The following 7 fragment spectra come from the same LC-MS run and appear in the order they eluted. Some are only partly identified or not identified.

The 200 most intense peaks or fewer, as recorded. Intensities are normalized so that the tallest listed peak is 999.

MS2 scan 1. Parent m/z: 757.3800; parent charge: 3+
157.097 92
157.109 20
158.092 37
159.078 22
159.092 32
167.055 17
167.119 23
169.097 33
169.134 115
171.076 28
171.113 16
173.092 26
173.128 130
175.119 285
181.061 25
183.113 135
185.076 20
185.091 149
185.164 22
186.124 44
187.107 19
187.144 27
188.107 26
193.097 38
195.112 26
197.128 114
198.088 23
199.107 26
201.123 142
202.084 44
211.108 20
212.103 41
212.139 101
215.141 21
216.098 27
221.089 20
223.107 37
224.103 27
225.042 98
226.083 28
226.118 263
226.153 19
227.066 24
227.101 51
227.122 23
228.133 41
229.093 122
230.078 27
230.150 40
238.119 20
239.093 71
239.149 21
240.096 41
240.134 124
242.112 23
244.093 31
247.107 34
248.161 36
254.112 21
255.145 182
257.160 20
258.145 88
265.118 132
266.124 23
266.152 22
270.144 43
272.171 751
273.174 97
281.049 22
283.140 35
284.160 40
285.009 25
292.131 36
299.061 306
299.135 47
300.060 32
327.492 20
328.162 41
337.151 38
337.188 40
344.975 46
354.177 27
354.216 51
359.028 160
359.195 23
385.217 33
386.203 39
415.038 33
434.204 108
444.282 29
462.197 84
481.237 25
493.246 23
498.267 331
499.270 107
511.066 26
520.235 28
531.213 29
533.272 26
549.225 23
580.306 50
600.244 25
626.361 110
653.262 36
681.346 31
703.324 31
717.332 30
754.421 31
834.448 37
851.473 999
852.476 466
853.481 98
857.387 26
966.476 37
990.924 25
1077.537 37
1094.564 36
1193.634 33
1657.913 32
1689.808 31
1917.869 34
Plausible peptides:
1. VPSGGYSSINNVQDPQKPEPR at M+1 (fairly confident, 90%)
Chemical formula: C97H153N29O34; Taxon: Homo sapiens; Neutral mass: 2269.118 Da (M+1 peak)
Marked peaks:
157.097  internal PS-CO
157.109  y1-H2O
158.092  y1-NH3
169.134  a2
173.128  internal SI-CO
175.119  y1
183.113  internal SI-H2O
185.091  internal PS
197.128  b2
199.107  internal PE-CO
201.123  internal SI
202.084  internal SGG
216.098  internal QD-CO
224.103  internal PSG-H2O
226.118  internal PQ
226.153  internal KP
227.101  internal PE
228.133  internal IN
229.093  internal NN
242.112  internal PSG
244.093  internal QD
255.145  y2-NH3
257.160  internal QK
266.152  b3-H2O
272.171  y2
273.174  y2 13C
284.160  b3
299.135  internal PSGG
328.162  internal NNV
354.216  internal PQK
462.197  internal PSGGY
481.237  y4-NH3
498.267  y4
499.270  y4 13C
580.306  internal PQKPE
626.361  y5
754.421  y6
834.448  y7-NH3
851.473  y7
852.476  y7 13C
853.481  y7 13C2
1077.537  y9-NH3
1094.564  y9
1193.634  y10

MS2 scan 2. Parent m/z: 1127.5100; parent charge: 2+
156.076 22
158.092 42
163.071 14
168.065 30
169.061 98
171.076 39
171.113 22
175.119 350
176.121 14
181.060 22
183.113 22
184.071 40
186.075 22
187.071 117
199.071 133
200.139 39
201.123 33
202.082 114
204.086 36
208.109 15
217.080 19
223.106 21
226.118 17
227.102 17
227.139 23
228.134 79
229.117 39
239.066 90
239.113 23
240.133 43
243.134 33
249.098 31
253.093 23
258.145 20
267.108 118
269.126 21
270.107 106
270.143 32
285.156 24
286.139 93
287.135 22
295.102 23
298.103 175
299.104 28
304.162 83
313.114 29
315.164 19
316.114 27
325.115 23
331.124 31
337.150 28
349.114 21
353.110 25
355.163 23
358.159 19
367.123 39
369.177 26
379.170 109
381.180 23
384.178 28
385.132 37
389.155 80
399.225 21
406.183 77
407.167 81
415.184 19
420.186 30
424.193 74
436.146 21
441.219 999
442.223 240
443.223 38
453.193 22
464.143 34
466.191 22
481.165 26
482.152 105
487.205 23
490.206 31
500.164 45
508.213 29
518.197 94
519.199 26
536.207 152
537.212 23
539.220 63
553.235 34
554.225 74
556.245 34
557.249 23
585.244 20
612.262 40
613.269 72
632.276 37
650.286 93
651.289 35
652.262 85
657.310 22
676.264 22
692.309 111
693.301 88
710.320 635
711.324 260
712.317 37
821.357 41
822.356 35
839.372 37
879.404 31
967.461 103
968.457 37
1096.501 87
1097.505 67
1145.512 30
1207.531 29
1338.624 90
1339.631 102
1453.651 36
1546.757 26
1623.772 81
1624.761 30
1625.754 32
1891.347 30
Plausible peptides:
1. EGESNLGLDLEEKEPGDHER at M+1 (tentative, 60%)
2. EGESN(+0.98)LGLDLEEKEPGDHER (doubtful, 30%)
A deamidated peptide is hard to tell from a heavier isotope of the unmodified one.
Taxon: Homo sapiens; Neutral mass: 2253.005 Da (M+1 peak)
Marked peaks, taking the likeliest candidate:
158.092  y1-NH3
169.061  b2-H2O
171.113  internal LG
175.119  y1
176.121  y1 13C
184.071  internal SN-H2O
187.071  b2
199.071  internal ES-H2O
200.139  internal NL-CO
201.123  internal LD-CO
202.082  internal SN
217.080  internal ES
227.102  internal EP
228.134  internal NL
229.117  internal LD
239.113  internal HE-CO
240.133  internal EK-H2O
243.134  internal LE
249.098  internal HE-H2O
253.093  internal DH
258.145  internal EK
267.108  internal HE
270.107  internal PGD
285.156  internal NLG
286.139  internal GLD
287.135  y2-NH3
298.103  b3-H2O
299.104  b3-H2O 13C
304.162  y2
313.114  internal ESN-H2O
315.164  internal SNL
316.114  b3
331.124  internal ESN
358.159  internal DLE
385.132  b4-H2O
399.225  internal LGLD
407.167  internal PGDH
424.193  y3-NH3
441.219  y3
442.223  y3 13C
443.223  y3 13C2
487.205  internal DLEE
500.164  b5-NH3
536.207  internal PGDHE
537.212  internal PGDHE 13C
539.220  y4-NH3
556.245  y4
557.249  y4 13C
612.262  b6-H2O
613.269  y5
692.309  y6-H2O
693.301  y6-NH3
710.320  y6
711.324  y6 13C
821.357  y7-H2O
822.356  y7-H2O 13C
839.372  y7
967.461  y8
968.457  y8 13C
1096.501  y9
1097.505  y9 13C
1207.531  y10-H2O
1338.624  y11
1339.631  y11 13C
1453.651  y12
1623.772  y14

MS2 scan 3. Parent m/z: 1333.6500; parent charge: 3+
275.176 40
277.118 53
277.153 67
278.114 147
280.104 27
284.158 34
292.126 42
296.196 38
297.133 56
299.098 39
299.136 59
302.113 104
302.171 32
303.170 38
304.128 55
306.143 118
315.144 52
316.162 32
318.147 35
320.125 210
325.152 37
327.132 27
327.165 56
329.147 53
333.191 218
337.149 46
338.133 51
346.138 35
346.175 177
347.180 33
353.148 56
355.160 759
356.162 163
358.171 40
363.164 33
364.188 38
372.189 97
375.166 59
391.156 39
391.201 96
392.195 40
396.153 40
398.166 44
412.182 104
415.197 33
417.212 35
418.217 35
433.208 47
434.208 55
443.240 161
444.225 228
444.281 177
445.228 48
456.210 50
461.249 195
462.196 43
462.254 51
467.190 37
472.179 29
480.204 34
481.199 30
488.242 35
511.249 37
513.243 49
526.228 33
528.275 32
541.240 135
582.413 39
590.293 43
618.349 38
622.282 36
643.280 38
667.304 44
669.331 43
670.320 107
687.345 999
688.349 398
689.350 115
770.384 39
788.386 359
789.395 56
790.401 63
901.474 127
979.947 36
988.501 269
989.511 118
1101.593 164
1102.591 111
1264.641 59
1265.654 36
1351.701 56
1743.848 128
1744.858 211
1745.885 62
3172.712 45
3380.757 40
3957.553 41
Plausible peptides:
1. (+42.01)-ADGSPVNTGVETTTPSKQSNNKYAASSYLSLTPEQWK (leaning, 75%)
2. ADGSPVNTGVETTTPSKQSNNK(+42.01)YAASSYLSLTPEQWK (doubtful, 10%)
3. ADGSPVNTGVETTTPSK(+42.01)QSNNKYAASSYLSLTPEQWK (doubtful, 5%)
The doubt is over which residue is modified.
Taxon: Homo sapiens; Neutral mass: 3997.928 Da
Marked peaks, taking the likeliest candidate:
284.158  internal SPV
302.171  internal SLT
306.143  internal YAA
316.162  y2-NH3
320.125  internal SSY-H2O
333.191  y2
337.149  internal PEQ-H2O
338.133  internal SSY
346.175  internal SYL-H2O
347.180  internal SYL-H2O 13C
355.160  internal PEQ
356.162  internal PEQ 13C
364.188  internal SYL
372.189  internal VNTG
443.240  y3-H2O
444.225  y3-NH3
445.228  y3-NH3 13C
456.210  internal TPEQ
461.249  y3
462.254  y3 13C
528.275  internal PSKQS
541.240  internal PEQW
590.293  y4
669.331  y5-H2O
670.320  y5-NH3
687.345  y5
688.349  y5 13C
689.350  y5 13C2
770.384  y6-H2O
788.386  y6
789.395  y6 13C
901.474  y7
988.501  y8
989.511  y8 13C
1101.593  y9
1102.591  y9 13C
1264.641  y10
1265.654  y10 13C
1351.701  y11
1743.848  y15
1744.858  y15 13C

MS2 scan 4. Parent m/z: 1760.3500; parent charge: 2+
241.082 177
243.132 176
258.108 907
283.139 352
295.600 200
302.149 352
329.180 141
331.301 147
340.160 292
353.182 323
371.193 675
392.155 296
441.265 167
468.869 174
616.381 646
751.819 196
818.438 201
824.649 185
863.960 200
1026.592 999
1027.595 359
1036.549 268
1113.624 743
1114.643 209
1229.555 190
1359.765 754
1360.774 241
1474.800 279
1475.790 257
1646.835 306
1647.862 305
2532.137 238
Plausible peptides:
1. QELFPFGPGQGDLELEDGDDFVSPALELSGALR at M+1 (fairly confident, 90%)
Chemical formula: C157H236N38O54; Taxon: Homo sapiens; Neutral mass: 3518.685 Da (M+1 peak)
Marked peaks:
241.082  b2-NH3
243.132  internal EL
258.108  b2
283.139  internal PGQ
302.149  internal PFG
329.180  internal LSGA
340.160  internal GPGQ
353.182  b3-H2O
371.193  b3
616.381  y6
1026.592  y10
1027.595  y10 13C
1113.624  y11
1359.765  y13
1360.774  y13 13C
1474.800  y14
1646.835  y16

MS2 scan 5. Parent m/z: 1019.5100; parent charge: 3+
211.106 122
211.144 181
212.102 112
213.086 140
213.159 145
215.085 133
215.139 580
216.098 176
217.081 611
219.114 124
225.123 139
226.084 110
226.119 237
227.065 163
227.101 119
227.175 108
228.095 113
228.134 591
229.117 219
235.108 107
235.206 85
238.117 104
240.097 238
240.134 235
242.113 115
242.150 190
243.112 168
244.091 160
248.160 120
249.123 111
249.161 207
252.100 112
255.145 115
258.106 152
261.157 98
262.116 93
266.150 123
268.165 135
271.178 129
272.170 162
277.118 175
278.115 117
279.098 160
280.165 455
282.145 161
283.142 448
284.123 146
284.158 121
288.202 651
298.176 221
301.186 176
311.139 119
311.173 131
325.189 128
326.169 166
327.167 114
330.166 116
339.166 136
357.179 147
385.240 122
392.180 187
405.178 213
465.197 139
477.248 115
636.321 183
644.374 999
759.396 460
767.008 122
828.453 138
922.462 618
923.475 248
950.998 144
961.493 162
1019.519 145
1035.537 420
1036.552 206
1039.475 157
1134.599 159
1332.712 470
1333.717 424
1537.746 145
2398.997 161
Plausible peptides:
1. SELSGNFEQVIVGMMTPTVLYDVQELR at M+1 (fairly confident, 90%)
Chemical formula: C134H215N33O44S2; Taxon: Homo sapiens; Neutral mass: 3055.508 Da (M+1 peak)
Marked peaks:
217.081  b2
271.178  y2-NH3
280.165  internal PTV-H2O
288.202  y2
298.176  internal PTV
330.166  b3
392.180  internal LYD
405.178  internal FEQ
644.374  y5
759.396  y6
922.462  y7
1035.537  y8
1134.599  y9
1332.712  y11
1333.717  y11 13C

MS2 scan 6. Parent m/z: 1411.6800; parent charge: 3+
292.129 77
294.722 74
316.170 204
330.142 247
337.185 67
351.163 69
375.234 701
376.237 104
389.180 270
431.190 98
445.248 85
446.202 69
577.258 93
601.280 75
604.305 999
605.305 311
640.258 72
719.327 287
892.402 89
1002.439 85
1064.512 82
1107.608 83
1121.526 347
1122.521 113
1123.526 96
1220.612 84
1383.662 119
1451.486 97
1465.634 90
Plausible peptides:
1. MALFQTPSYTQPYQGSSVTLSTEAFLYVGTMLDGGDLSR at M+1 (tentative, 60%)
2. none of these (tentative, 40%)
Neutral mass: 4232.018 Da (M+1 peak)
Marked peaks:
292.129  internal YQ
316.170  b3
351.163  y7-H2O²⁺
375.234  y3
376.237  y3 13C
389.180  internal QPY
446.202  internal PYQG
577.258  internal PSYTQ
604.305  y6
605.305  y6 13C
719.327  y7
1064.512  y10
1121.526  y11
1122.521  y11 13C
1123.526  y11 13C2
1220.612  y12
1383.662  y13

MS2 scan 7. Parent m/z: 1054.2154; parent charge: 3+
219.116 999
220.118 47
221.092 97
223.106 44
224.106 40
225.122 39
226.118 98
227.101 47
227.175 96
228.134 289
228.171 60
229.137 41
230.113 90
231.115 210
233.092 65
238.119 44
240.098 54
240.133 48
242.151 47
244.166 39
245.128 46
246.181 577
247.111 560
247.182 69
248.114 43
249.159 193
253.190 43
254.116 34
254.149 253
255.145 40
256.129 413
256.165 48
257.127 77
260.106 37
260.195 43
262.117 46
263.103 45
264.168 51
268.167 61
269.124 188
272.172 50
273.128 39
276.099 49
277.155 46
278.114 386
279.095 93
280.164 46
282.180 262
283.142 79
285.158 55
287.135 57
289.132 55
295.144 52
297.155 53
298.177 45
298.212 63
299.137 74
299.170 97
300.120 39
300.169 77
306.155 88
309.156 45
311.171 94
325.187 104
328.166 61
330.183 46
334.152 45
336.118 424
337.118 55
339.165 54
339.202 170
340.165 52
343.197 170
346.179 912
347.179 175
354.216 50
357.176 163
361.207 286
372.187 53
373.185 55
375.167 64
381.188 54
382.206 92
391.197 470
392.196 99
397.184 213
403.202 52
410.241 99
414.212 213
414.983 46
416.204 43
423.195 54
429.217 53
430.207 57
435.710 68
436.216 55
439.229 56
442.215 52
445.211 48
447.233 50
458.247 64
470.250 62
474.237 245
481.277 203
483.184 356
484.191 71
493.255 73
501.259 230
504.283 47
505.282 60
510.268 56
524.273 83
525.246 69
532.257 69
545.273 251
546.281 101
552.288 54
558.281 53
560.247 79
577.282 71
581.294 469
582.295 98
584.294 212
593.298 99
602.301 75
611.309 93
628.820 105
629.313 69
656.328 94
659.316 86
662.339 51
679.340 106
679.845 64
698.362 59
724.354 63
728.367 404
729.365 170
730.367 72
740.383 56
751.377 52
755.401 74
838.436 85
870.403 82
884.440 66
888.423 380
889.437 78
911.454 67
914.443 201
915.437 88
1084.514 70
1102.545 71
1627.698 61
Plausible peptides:
1. M(+15.99)VVGAAGGTQITTATALAIIYNLWFGYDVK (fairly confident, 90%)
Chemical formula: C146H226N34O42S; Taxon: Homo sapiens; Neutral mass: 3159.624 Da
Marked peaks:
219.116  a2
220.118  a2 13C
228.134  internal VGA
228.171  y2-H2O
229.137  internal VGA 13C
246.181  y2
247.111  b2
247.182  y2 13C
248.114  b2 13C
256.165  internal VVG
269.124  internal GTQ-H2O
282.180  b3-CH4SO
287.135  internal GTQ
298.212  internal LAI
299.170  internal VGAA
328.166  b3-H2O
336.118  internal GYD
337.118  internal GYD 13C
339.202  b4-CH4SO
343.197  y3-H2O
346.179  b3
347.179  b3 13C
361.207  y3
391.197  internal IYN
403.202  b4
410.241  b5-CH4SO
414.212  internal NLW
474.237  b5
481.277  b6-CH4SO
483.184  internal FGYD
484.191  internal FGYD 13C
504.283  internal IIYN
524.273  y4
545.273  b6
546.281  b6 13C
581.294  y5
582.295  y5 13C
584.294  b7-H2O
602.301  b7
659.316  b8
728.367  y6
729.365  y6 13C
730.367  y6 13C2
870.403  b10-H2O
888.423  b10
914.443  y7
1102.545  b12

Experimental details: The specimen is from Homo sapiens. Sample conditions: material: urinary exosomes. Proteolysis: trypsin. The data were collected using HCD fragmentation.